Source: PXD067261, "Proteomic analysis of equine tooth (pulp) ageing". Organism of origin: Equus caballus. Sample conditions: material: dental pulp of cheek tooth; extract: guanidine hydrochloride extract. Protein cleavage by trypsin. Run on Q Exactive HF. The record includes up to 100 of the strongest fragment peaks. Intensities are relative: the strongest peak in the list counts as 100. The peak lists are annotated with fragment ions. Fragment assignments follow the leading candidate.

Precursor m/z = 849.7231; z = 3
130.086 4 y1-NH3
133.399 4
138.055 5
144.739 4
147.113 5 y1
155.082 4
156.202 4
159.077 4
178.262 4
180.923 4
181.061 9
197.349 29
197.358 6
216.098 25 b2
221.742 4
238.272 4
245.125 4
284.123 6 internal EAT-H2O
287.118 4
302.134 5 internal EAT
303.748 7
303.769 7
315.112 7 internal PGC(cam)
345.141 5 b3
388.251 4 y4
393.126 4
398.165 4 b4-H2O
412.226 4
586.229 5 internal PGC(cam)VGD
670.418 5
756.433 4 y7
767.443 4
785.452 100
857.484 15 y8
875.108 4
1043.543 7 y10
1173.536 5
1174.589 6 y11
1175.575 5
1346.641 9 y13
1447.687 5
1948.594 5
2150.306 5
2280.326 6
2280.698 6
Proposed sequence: SQEATEAAPGC(cam)VGDMADTPRDAGLK
How sure: 90%
Theoretical neutral mass: 2546.1377 Da
Precursor error: +3.8 ppm
Species: Equus caballus
Stretches of unproven order: S1-Q2, A4-V12, G13-D14, A16-D17, P19-D21, A22-L24